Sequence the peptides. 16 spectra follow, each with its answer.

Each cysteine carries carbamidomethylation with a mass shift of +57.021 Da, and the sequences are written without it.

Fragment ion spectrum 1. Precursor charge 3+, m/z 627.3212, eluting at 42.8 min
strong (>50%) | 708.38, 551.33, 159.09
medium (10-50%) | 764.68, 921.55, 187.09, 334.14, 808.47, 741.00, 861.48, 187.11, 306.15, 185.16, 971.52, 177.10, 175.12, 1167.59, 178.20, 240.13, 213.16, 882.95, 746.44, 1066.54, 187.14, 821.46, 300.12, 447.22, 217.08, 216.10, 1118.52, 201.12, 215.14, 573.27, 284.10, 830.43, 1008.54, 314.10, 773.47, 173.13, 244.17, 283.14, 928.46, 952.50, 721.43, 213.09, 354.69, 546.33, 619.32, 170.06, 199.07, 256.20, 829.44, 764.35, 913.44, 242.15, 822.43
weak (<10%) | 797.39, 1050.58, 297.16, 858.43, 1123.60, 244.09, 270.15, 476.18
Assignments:
- y_6, 708.38
- imm. W, 159.09
- y_1, 175.12
- y_10, 1167.59
- y_9, 1066.54
- y_7, 821.46
- b_2-NH3, 284.10
- b_8, 928.46
- y_8, 952.50
- y_6++, 354.69
- b_7-NH3, 797.39
- y_5-H2O++, 297.16
Best candidate: WNEALVTNMLPEHVAR (very likely, 90%)
Backbone bonds with an ion: 6 of 15
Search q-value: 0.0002
Species: Homo sapiens

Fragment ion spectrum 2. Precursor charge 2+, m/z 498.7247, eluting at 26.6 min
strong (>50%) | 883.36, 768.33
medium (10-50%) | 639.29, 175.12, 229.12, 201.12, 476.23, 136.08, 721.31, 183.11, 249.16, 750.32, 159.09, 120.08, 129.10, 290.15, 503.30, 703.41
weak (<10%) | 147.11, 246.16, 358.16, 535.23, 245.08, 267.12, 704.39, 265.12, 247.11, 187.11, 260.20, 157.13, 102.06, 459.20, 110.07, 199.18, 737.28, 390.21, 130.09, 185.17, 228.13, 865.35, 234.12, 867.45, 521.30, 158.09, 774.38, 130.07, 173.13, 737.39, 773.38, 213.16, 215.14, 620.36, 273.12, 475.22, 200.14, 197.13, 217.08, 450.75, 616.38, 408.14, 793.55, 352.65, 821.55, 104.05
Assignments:
- y_6, 883.36
- y_5, 768.33
- y_4, 639.29
- y_1, 175.12
- b_2, 229.12
- a_2, 201.12
- y_3, 476.23
- imm. Y, 136.08
- y_5-H2O, 750.32
- imm. W, 159.09
- y_2, 290.15
- b_3, 358.16
- int DE, 245.08
- imm. E, 102.06
- y_3-NH3, 459.20
- y_6-H2O, 865.35
- y_1-NH3, 158.09
- y_2-NH3, 273.12
- int DE-CO, 217.08
- int DEY, 408.14
Best candidate: LDEYWDR (near certain, 99%)
Backbone bonds with an ion: 6 of 6
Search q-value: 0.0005
Species: Homo sapiens

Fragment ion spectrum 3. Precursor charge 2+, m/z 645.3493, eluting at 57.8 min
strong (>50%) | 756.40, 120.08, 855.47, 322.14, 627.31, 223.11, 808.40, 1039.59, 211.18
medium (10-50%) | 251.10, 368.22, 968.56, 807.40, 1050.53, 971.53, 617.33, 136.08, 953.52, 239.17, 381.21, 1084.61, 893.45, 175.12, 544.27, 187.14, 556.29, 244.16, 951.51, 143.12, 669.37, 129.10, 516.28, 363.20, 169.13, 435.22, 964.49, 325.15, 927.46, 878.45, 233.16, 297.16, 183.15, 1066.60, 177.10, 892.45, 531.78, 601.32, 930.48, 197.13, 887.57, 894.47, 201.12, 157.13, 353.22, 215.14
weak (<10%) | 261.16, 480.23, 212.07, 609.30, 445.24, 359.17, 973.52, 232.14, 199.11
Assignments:
- y_6, 756.40
- imm. F, 120.08
- y_7, 855.47
- b_3, 322.14
- a_2, 223.11
- y_9, 1039.59
- b_2, 251.10
- y_8, 968.56
- imm. Y, 136.08
- y_1, 175.12
- y_4, 556.29
- y_5, 669.37
- b_5-H2O, 516.28
- b_4, 435.22
- int SL, 201.12
Best candidate: SYALVSLSFFR (near certain, 99%)
Backbone bonds with an ion: 7 of 10
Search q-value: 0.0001
Species: Homo sapiens

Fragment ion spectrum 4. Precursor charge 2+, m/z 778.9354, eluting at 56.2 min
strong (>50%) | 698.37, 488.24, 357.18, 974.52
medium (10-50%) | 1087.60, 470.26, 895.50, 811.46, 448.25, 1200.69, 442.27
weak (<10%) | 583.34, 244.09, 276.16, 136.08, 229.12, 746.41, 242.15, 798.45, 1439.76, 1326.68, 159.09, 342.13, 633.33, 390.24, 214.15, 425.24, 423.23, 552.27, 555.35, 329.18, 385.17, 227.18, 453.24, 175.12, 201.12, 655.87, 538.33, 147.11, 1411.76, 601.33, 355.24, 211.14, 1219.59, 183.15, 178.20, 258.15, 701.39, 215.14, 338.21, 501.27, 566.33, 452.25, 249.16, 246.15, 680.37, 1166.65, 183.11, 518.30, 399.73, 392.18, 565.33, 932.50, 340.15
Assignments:
- y_6, 698.37
- y_4, 488.24
- b_3, 357.18
- y_8, 974.52
- y_9, 1087.60
- b_4, 470.26
- y_7, 811.46
- y_10, 1200.69
- a_4, 442.27
- b_5, 583.34
- int DQ, 244.09
- y_2, 276.16
- imm. Y, 136.08
- b_2, 229.12
- b_6, 746.41
- int QL, 242.15
- int PDE, 342.13
- int LIY, 390.24
- int QL-CO, 214.15
- int PLPD, 423.23
- int PLPDE, 552.27
- a_5, 555.35
- a_3, 329.18
- int LI, 227.18
- b_4-NH3, 453.24
- a_2, 201.12
- y_11-H2O++, 655.87
- y_1, 147.11
- y_5, 601.33
- int QLI, 355.24
- int IP, 211.14
- int IP-CO, 183.15
- y_2-H2O, 258.15
- b_4-H2O, 452.25
- int QLIY, 518.30
- b_5-H2O, 565.33
- b_3-NH3, 340.15
Best candidate: LDQLIYIPLPDEK (near certain, 99%)
Backbone bonds with an ion: 10 of 12
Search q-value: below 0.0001
Species: Homo sapiens

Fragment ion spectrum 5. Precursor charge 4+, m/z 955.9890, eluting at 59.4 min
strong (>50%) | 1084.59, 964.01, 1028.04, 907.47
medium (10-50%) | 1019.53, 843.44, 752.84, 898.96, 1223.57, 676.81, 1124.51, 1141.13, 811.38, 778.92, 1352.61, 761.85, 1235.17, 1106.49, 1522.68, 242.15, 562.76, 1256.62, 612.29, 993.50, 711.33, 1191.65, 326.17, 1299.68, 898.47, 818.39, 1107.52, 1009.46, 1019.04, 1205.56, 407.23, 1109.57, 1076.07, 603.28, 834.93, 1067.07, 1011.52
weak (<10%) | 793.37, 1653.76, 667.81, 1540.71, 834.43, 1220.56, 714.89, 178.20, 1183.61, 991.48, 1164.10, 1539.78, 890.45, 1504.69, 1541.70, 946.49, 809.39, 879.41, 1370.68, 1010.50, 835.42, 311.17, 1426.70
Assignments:
- y_18++, 1084.59
- y_16++, 964.01
- y_17++, 1028.04
- y_15++, 907.47
- y_17-NH3++, 1019.53
- y_14++, 843.44
- y_15-NH3++, 898.96
- b_11, 1223.57
- b_12++, 676.81
- b_10, 1124.51
- y_19++, 1141.13
- b_7, 811.38
- y_13++, 778.92
- b_12, 1352.61
- b_14-H2O++, 761.85
- y_21++, 1235.17
- b_10-H2O, 1106.49
- b_14-H2O, 1522.68
- int LQ, 242.15
- b_10++, 562.76
- b_11++, 612.29
- b_13-H2O++, 711.33
- y_20++, 1191.65
- b_3-H2O, 326.17
- y_22++, 1299.68
- y_15-H2O++, 898.47
- b_15-H2O++, 818.39
- y_17-H2O++, 1019.04
- b_11-H2O, 1205.56
- y_18-NH3++, 1076.07
- b_11-H2O++, 603.28
- y_14-NH3++, 834.93
- b_7-H2O, 793.37
- b_12-H2O++, 667.81
- y_12++, 714.89
- b_9-H2O, 991.48
Best candidate: ETIMAHQPTDVESTLLQLQEQNTAIREELNQLK (very likely, 90%)
Backbone bonds with an ion: 13 of 32
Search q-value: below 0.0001
Species: Homo sapiens

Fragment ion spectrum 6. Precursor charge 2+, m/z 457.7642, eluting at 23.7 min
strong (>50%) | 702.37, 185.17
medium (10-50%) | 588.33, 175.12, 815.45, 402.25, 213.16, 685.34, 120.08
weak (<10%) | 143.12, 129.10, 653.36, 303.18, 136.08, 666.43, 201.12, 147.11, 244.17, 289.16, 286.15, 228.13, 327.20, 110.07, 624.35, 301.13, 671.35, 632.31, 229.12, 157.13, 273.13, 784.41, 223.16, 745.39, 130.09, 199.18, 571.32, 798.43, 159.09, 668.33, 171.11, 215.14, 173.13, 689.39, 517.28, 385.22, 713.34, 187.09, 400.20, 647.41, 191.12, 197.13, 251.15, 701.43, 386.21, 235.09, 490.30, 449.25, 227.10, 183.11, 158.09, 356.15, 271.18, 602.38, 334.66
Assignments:
- y_5, 702.37
- a_2, 185.17
- y_4, 588.33
- y_1, 175.12
- y_6, 815.45
- y_3, 402.25
- b_2, 213.16
- y_5-NH3, 685.34
- y_2, 303.18
- y_2-NH3, 286.15
- int IN, 228.13
- b_3, 327.20
- int NW, 301.13
- int NW-CO, 273.13
- y_6-NH3, 798.43
- imm. W, 159.09
- y_3-NH3, 385.22
- precursor-NH3++, 449.25
- y_1-NH3, 158.09
Best candidate: VINWVQR (near certain, 99%)
Backbone bonds with an ion: 6 of 6
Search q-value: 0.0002
Species: Homo sapiens

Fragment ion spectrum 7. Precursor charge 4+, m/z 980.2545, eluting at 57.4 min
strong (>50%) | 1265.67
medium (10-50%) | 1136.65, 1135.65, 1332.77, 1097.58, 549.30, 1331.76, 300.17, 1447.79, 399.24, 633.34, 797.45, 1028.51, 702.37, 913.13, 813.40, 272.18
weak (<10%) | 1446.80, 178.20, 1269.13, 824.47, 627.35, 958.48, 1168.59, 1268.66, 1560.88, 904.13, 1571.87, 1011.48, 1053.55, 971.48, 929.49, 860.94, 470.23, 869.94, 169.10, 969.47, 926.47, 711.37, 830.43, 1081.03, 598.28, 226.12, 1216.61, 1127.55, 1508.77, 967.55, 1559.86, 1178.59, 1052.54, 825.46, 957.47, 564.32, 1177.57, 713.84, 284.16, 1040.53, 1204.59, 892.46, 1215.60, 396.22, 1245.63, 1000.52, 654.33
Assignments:
- y_12, 1265.67
- y_10, 1097.58
- y_10++, 549.30
- y_12++, 633.34
- b_11, 1028.51
- y_6, 702.37
- b_17++, 813.40
- b_27-NH3++, 1269.13
- y_16-H2O++, 824.47
- b_25-H2O++, 1168.59
- b_11-NH3, 1011.48
- y_8, 929.49
- b_18-H2O++, 860.94
- b_10-H2O++, 470.23
- b_18++, 869.94
- int PA, 169.10
- b_19++, 926.47
- y_7, 830.43
- int PTEAAQ, 598.28
- int QP, 226.12
- b_10, 957.47
- int PAPAVQ, 564.32
- b_25++, 1177.57
- b_15++, 713.84
- int SVP, 284.16
- int PAVQ, 396.22
- y_9, 1000.52
Best candidate: QKGDTPASATAPTEAAQIISAAGDTLSVPAPAVQPEESLK (very likely, 90%)
Backbone bonds with an ion: 13 of 39
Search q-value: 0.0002
Species: Homo sapiens

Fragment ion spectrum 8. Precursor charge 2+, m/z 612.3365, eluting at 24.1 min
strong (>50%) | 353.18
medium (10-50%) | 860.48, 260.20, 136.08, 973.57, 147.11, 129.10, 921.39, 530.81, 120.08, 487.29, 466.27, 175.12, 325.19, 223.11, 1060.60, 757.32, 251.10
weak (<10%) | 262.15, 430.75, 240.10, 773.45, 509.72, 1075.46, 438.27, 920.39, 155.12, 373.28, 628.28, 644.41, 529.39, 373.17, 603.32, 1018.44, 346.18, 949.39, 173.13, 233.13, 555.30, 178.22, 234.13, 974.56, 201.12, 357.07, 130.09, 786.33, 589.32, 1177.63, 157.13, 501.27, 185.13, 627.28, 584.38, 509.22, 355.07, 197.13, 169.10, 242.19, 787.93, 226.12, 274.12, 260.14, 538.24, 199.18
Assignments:
- y_7, 860.48
- imm. Y, 136.08
- y_8, 973.57
- y_9++, 530.81
- y_8++, 487.29
- y_1, 175.12
- a_2, 223.11
- y_9, 1060.60
- b_2, 251.10
- y_7++, 430.75
- y_6, 773.45
- y_5, 644.41
- y_4, 529.39
- int EDK, 373.17
- b_3-H2O, 346.18
Best candidate: YSLSEDKLIR (near certain, 99%)
Backbone bonds with an ion: 7 of 9
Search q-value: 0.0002

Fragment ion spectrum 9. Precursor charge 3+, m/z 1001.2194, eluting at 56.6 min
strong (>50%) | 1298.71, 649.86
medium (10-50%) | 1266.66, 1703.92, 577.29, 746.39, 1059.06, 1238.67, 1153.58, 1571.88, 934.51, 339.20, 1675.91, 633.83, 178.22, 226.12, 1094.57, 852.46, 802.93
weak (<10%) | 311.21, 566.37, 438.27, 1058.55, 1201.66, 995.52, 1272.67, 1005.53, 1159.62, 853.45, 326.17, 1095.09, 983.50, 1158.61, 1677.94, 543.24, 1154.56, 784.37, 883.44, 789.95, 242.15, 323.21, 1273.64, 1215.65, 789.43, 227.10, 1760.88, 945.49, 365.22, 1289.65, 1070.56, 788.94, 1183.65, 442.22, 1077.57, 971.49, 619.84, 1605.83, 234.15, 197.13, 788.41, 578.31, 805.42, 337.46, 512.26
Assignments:
- y_12, 1298.71
- y_12++, 649.86
- b_11, 1266.66
- b_16, 1703.92
- b_10++, 577.29
- b_14++, 746.39
- a_11, 1238.67
- b_10, 1153.58
- y_8, 934.51
- int IPAG, 339.20
- b_11++, 633.83
- int PAG, 226.12
- b_16++, 852.46
- b_15++, 802.93
- int PAGLV, 438.27
- y_11, 1201.66
- y_9, 1005.53
- b_5-H2O++, 326.17
- b_6, 784.37
- b_7, 883.44
- int QL, 242.15
- int PPVA, 365.22
- y_11-H2O, 1183.65
- b_7++, 442.22
- y_2, 234.15
- int VP, 197.13
Best candidate: HRFEVDVVGNIPAGLVPPVAPNTQLFSK (very likely, 90%)
Backbone bonds with an ion: 11 of 27
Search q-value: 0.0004
Species: Homo sapiens

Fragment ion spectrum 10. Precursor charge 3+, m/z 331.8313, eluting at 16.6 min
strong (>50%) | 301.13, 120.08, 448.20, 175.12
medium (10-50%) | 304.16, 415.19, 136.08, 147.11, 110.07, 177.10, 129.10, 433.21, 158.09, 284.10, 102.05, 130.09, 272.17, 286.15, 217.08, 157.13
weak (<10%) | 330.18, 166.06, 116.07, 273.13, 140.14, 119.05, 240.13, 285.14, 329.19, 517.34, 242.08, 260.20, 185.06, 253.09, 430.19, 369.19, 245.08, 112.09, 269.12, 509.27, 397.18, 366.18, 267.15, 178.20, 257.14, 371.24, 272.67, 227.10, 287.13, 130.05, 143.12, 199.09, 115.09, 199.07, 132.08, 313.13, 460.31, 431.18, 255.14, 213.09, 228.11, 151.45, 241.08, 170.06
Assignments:
- b_2, 301.13
- imm. F, 120.08
- b_3, 448.20
- y_1, 175.12
- y_2, 304.16
- y_3-H2O, 415.19
- imm. Y, 136.08
- imm. H, 110.07
- y_3, 433.21
- y_1-NH3, 158.09
- imm. E, 102.05
- y_2-H2O, 286.15
- a_2, 273.13
- int HF, 285.14
- b_3-H2O, 430.19
- imm. R-NH3, 112.09
- int HF-CO, 257.14
- y_2-NH3, 287.13
Best candidate: YHFLEER (very likely, 95%)
Backbone bonds with an ion: 5 of 6
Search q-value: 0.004
Species: Homo sapiens

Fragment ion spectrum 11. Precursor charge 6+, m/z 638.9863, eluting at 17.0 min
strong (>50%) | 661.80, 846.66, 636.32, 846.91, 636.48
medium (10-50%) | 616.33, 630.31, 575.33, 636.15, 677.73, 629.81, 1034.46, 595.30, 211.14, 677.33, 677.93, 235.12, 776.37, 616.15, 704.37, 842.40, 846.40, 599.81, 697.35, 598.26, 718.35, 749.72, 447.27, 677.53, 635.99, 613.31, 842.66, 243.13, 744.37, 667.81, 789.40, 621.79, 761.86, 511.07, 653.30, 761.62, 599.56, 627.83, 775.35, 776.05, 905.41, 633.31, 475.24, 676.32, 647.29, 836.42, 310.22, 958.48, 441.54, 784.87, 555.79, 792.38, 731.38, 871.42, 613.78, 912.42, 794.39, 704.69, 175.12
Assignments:
- y_11++, 661.80
- precursor-NH3^6 isotope, 636.32
- precursor-NH3^6 2nd isotope, 636.48
- precursor-NH3^6, 636.15
- b_2, 235.12
- y_32^6, 616.15
- y_12++, 718.35
- b_20+++, 749.72
- b_4, 447.27
- precursor-H2O^6, 635.99
- y_11-NH3++, 653.30
- y_6, 775.35
- y_19+++, 776.05
- y_3, 475.24
- int PNQAHQ, 676.32
- y_5, 647.29
- int PLV, 310.22
- b_9, 958.48
- y_11+++, 441.54
- y_7, 912.42
- y_1, 175.12
Best candidate: HPLVPNQGDHSAHLPRPQQHFLPNQAHQGDHYR (very likely, 90%)
Backbone bonds with an ion: 13 of 32
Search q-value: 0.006
Species: Homo sapiens

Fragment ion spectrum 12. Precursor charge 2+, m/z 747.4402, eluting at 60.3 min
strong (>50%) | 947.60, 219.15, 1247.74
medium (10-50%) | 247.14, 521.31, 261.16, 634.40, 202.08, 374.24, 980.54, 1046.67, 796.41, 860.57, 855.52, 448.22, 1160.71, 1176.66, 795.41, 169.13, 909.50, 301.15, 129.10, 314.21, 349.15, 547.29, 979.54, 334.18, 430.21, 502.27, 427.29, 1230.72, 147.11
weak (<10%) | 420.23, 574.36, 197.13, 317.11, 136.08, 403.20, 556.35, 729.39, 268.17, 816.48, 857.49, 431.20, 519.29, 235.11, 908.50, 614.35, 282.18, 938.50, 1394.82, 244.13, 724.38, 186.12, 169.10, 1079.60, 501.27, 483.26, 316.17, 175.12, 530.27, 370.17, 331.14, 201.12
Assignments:
- y_8, 947.60
- a_2, 219.15
- y_11, 1247.74
- b_2, 247.14
- y_4, 521.31
- y_2, 261.16
- y_5, 634.40
- int SN, 202.08
- y_3, 374.24
- y_9, 1046.67
- y_7, 860.57
- b_4, 448.22
- y_10, 1160.71
- int SNV, 301.15
- y_1-H2O, 129.10
- int SII, 314.21
- int FSN, 349.15
- b_5, 547.29
- b_3, 334.18
- b_4-H2O, 430.21
- int SIIL, 427.29
- y_11-NH3, 1230.72
- y_1, 147.11
- a_4, 420.23
- b_7-H2O, 729.39
- b_4-NH3, 431.20
- a_5, 519.29
- int FS, 235.11
- y_12, 1394.82
- y_2-NH3, 244.13
- b_3-H2O, 316.17
- b_5-NH3, 530.27
- int FSN-H2O, 331.14
- int SI, 201.12
Best candidate: VFSNVSIILFLNK (near certain, 99%)
Backbone bonds with an ion: 11 of 12
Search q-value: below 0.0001
Species: Homo sapiens

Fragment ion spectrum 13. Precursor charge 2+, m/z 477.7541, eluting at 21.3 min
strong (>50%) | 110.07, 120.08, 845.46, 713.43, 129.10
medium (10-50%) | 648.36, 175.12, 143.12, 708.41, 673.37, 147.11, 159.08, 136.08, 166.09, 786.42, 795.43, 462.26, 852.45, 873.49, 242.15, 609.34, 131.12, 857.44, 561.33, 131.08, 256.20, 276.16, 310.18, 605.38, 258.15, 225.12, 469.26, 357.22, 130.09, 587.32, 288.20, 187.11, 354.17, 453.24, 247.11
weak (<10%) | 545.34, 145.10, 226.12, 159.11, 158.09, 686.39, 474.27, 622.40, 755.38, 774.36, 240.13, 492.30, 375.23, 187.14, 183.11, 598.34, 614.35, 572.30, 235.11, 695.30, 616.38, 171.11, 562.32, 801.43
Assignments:
- imm. F, 120.08
- y_1-H2O, 129.10
- y_6, 648.36
- y_1, 147.11
- b_2, 159.08
- y_7, 795.43
- y_4, 462.26
- y_8, 852.45
- y_5, 561.33
- a_2, 131.08
- y_2, 276.16
- y_2-H2O, 258.15
- y_1-NH3, 130.09
- y_3, 375.23
Best candidate: TGFSVSVEK as its M+1 isotope (very likely, 90%)
Backbone bonds with an ion: 8 of 8

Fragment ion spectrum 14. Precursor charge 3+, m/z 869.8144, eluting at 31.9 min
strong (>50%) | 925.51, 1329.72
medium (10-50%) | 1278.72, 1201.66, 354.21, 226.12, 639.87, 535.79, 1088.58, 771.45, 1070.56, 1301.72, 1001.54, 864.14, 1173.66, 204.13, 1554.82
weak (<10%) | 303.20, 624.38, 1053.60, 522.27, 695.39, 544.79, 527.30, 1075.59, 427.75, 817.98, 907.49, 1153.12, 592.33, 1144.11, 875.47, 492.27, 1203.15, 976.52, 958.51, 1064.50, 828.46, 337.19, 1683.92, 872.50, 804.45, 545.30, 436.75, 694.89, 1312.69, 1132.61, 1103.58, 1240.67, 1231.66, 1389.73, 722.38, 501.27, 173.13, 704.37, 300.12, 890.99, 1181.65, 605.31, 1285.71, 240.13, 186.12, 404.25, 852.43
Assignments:
- y_11, 925.51
- b_12, 1329.72
- y_14, 1278.72
- b_11, 1201.66
- int PQK, 354.21
- int QP, 226.12
- y_14++, 639.87
- b_10-H2O++, 535.79
- b_10, 1088.58
- b_7, 771.45
- b_10-H2O, 1070.56
- a_12, 1301.72
- b_9, 1001.54
- precursor-NH3+++, 864.14
- a_11, 1173.66
- y_2, 204.13
- b_14, 1554.82
- y_3, 303.20
- b_6, 624.38
- y_12, 1053.60
- y_15-NH3++, 695.39
- b_10++, 544.79
- y_12++, 527.30
- y_22-H2O++, 1075.59
- b_8-H2O++, 427.75
- y_11-H2O, 907.49
- b_23++, 1153.12
- b_11-H2O++, 592.33
- b_23-H2O++, 1144.11
- b_9-H2O++, 492.27
- y_10, 828.46
- b_8, 872.50
- b_8++, 436.75
- y_15-H2O++, 694.89
- b_12-NH3, 1312.69
- y_15-NH3, 1389.73
- b_9++, 501.27
- y_2-H2O, 186.12
- y_4, 404.25
Best candidate: RPVSAIFTESIQPQKPGPGAAATVGK (near certain, 99%)
Backbone bonds with an ion: 13 of 25
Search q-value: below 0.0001
Species: Homo sapiens

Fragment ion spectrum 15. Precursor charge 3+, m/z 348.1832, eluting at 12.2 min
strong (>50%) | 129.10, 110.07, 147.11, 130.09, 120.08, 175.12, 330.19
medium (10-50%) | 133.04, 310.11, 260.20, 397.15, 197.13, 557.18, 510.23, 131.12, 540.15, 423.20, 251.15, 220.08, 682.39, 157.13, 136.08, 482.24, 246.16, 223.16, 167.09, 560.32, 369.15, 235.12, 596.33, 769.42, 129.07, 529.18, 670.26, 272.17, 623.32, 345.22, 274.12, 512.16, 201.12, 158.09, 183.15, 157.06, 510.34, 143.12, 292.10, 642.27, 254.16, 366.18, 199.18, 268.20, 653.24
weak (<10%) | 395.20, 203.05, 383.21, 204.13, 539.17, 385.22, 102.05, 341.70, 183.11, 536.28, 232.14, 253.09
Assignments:
- y_1-H2O, 129.10
- imm. H, 110.07
- y_1, 147.11
- y_1-NH3, 130.09
- imm. C(cam), 133.04
- int GDH, 310.11
- y_2, 260.20
- int SGDH, 397.15
- int GDHI, 423.20
- y_6, 682.39
- y_7, 769.42
- b_6, 670.26
- b_2, 274.12
- y_4, 510.34
- a_6, 642.27
- int DHI, 366.18
- y_7++, 385.22
- y_6++, 341.70
Best candidate: LCSGDHILK (near certain, 99%)
Backbone bonds with an ion: 6 of 8
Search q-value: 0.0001
Species: Homo sapiens

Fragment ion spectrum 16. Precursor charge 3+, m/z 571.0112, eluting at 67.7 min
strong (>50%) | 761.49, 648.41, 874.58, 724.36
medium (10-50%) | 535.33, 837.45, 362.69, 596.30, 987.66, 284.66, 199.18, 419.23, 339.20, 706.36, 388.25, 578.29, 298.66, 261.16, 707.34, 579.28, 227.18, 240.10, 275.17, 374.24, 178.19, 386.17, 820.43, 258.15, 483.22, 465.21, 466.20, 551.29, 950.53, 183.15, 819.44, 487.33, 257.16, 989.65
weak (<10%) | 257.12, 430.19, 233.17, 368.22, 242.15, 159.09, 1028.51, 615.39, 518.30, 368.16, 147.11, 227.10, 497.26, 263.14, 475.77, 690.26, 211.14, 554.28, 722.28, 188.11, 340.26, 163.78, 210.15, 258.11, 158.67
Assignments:
- y_6, 761.49
- y_5, 648.41
- y_7, 874.58
- b_6, 724.36
- y_4, 535.33
- b_7, 837.45
- b_5, 596.30
- y_8, 987.66
- int IL-CO, 199.18
- int PIQ, 339.20
- b_6-H2O, 706.36
- y_3, 388.25
- b_5-H2O, 578.29
- int IF, 261.16
- b_6-NH3, 707.34
- b_5-NH3, 579.28
- int IL, 227.18
- b_2-NH3, 240.10
- y_2, 275.17
- int LIF, 374.24
- b_3, 386.17
- b_7-NH3, 820.43
- y_2-NH3, 258.15
- b_4, 483.22
- b_4-H2O, 465.21
- b_4-NH3, 466.20
- b_8, 950.53
- int PI-CO, 183.15
- b_7-H2O, 819.44
- int LLIF, 487.33
- y_2-H2O, 257.16
- b_2, 257.12
- int IF-CO, 233.17
- int IQ, 242.15
- y_4-NH3, 518.30
- b_3-H2O, 368.16
- y_1, 147.11
- int EP, 227.10
- int PI, 211.14
- int ILL, 340.26
- int QE, 258.11
Best candidate: QQEPIQILLIFLQK (near certain, 99%)
Backbone bonds with an ion: 12 of 13
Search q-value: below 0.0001
Species: Homo sapiens

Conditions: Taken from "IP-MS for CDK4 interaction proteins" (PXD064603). The sample was prepared from Homo sapiens. Sample conditions: strain: HEK-293T; material: cells; genotype: Flag-CDK4 overexpression; treatment: anti-Flag immunoprecipitation; time: 48 h after transfection; extract: Flag M2-agarose pull-down, SDS-PAGE. Proteins were digested with trypsin. Acquired on Orbitrap Fusion Lumos with HCD.